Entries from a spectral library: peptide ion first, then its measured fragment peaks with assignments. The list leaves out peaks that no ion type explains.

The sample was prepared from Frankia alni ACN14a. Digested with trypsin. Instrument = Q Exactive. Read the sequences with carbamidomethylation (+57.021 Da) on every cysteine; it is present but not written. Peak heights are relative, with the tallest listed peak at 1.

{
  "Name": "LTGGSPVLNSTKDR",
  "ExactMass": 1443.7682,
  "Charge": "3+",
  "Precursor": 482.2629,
  "peaks": [[159.077, 0.13, "internal TG"], [175.119, 0.39, "y1"], [187.144, 0.67, "a2"], [197.129, 0.37, "b2-H2O"], [202.082, 0.09, "internal NS"], [215.139, 0.35, "b2"], [216.099, 0.09, "internal TGG"], [285.120, 0.10, "internal NST-H2O"], [290.145, 0.08, "y2"], [303.130, 0.08, "internal NST"], [398.203, 0.09, "b5-H2O"], [417.227, 0.12, "y7^2"], [418.238, 0.06, "y3"], [466.761, 0.07, "y8^2"], [506.776, 0.08, "y9-NH3^2"], [515.289, 1.00, "y9^2"], [519.287, 0.09, "y4"], [558.803, 0.11, "y10^2"], [587.316, 0.09, "y11^2"], [606.321, 0.23, "y5"], [615.825, 0.29, "y12^2"], [657.345, 0.06, "y13-H2O^2"], [666.352, 0.16, "y13^2"], [703.338, 0.08, "y6-NH3"], [720.365, 0.60, "y6"], [816.424, 0.07, "y7-NH3"], [833.448, 0.64, "y7"], [932.519, 0.18, "y8"], [1029.569, 0.38, "y9"]]
}
Confidence in the match: almost certain, 99%

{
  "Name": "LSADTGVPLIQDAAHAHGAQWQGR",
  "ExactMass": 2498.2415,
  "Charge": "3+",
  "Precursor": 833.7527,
  "peaks": [[173.128, 0.06, "a2"], [175.119, 0.13, "y1"], [201.123, 0.08, "b2"], [211.144, 0.06, "internal PL"], [232.140, 0.06, "y2"], [258.144, 0.06, "internal TGV"], [387.187, 0.07, "b4"], [546.272, 0.05, "y4"], [567.313, 0.05, "internal PLIQD"], [626.314, 0.07, "b7-H2O"], [645.314, 0.08, "y12^2"], [758.348, 0.06, "y14-NH3^2"], [766.855, 0.05, "y14^2"], [802.399, 0.11, "y7"], [823.400, 0.10, "y15^2"], [877.947, 0.06, "b18^2"], [919.465, 0.05, "y17-H2O^2"], [928.470, 1.00, "y17^2"], [939.458, 0.14, "y8"], [978.002, 0.05, "y18^2"], [1006.514, 0.11, "y19^2"], [1010.500, 0.14, "y9"], [1057.032, 0.06, "y20^2"], [1114.547, 0.05, "y21^2"], [1147.556, 0.12, "y10"], [1218.590, 0.05, "y11"], [1289.622, 0.07, "y12"], [1404.656, 0.06, "y13"], [1532.713, 0.05, "y14"]]
}
Confidence in the match: almost certain, 99%

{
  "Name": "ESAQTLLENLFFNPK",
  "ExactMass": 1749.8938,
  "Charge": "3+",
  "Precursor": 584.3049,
  "peaks": [[129.102, 0.13, "y1-H2O"], [147.113, 0.14, "y1"], [187.145, 0.12, "internal TL-CO"], [200.104, 0.10, "internal AQ"], [212.104, 0.09, "internal NP"], [215.140, 0.19, "internal TL"], [226.082, 0.13, "internal EN-H2O"], [226.155, 0.18, "y2-H2O"], [243.134, 0.18, "internal LE"], [244.093, 0.12, "internal EN"], [244.166, 0.93, "y2"], [287.136, 0.14, "internal SAQ"], [295.145, 0.09, "internal FF"], [341.183, 0.15, "y3-NH3"], [357.177, 0.12, "internal LEN"], [358.210, 0.36, "y3"], [398.168, 0.10, "b4-H2O"], [499.214, 0.34, "b5-H2O"], [505.278, 0.65, "y4"], [517.224, 0.11, "b5"], [612.298, 0.23, "b6-H2O"], [630.308, 0.14, "b6"], [652.346, 1.00, "y5"], [765.432, 0.24, "y6"], [879.474, 0.25, "y7"], [991.497, 0.11, "y8-NH3"], [1008.518, 0.16, "y8"]]
}
Confidence in the match: almost certain, 99%

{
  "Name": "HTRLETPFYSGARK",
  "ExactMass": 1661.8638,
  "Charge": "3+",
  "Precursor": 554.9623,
  "peaks": [[129.103, 0.35, "y1-H2O"], [136.076, 0.69, "immonium Y"], [319.175, 0.13, "b5^2"], [341.189, 0.17, "y6^2"], [360.693, 0.20, "b6-H2O^2"], [369.699, 0.32, "b6^2"], [409.219, 0.22, "b7-H2O^2"], [418.225, 0.25, "b7^2"], [431.274, 0.24, "y4"], [463.247, 0.21, "y8^2"], [491.764, 0.24, "b8^2"], [518.304, 0.85, "y5"], [548.959, 0.35, "p-H2O^3"], [637.341, 0.15, "b5"], [681.368, 1.00, "y6"], [720.379, 0.43, "b6-H2O"], [738.392, 0.24, "b6"], [763.414, 0.22, "y13^2"], [828.432, 0.36, "y7"], [925.494, 0.25, "y8"], [954.518, 0.14, "a8"], [982.510, 0.36, "b8"]]
}
Confidence in the match: almost certain, 99%